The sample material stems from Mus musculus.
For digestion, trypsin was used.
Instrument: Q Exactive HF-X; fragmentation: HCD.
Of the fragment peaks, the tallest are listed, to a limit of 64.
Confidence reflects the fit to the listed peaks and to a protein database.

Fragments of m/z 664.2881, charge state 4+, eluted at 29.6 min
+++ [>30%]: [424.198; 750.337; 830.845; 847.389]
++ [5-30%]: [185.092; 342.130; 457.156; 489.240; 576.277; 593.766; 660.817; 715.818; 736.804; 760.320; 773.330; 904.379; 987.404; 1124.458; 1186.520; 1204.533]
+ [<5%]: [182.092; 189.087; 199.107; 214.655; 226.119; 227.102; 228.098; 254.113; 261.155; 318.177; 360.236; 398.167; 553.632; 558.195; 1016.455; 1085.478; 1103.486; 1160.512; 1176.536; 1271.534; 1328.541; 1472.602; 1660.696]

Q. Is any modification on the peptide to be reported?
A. Modifications to report: none.

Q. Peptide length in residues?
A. 26 residues.

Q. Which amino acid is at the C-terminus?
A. Lysine (K)

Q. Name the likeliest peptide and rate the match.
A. TSGSGFHREGSTPEDDFPSSSGNGNK (confidence 99%)

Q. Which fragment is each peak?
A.
185.092 → int(PS)
189.087 → b2
199.107 → int(TP)
227.102 → int(PE)
228.098 → b3-18
261.155 → y2
318.177 → y3
342.130 → int(PED)
424.198 → y9^2
457.156 → int(PEDD)
489.240 → y5
576.277 → y6
593.766 → b12-18^2
715.818 → b14^2
750.337 → y8
773.330 → b15^2
830.845 → b16^2
847.389 → y9
904.379 → b17^2
1016.455 → b10
1085.478 → b11-18
1103.486 → b11
1176.536 → a12
1186.520 → b12-18
1204.533 → b12
1660.696 → b16

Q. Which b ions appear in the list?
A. b2, b10, b11, b12, b14, b15, b16 and b17.

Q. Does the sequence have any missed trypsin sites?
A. 1 left uncut: after R8.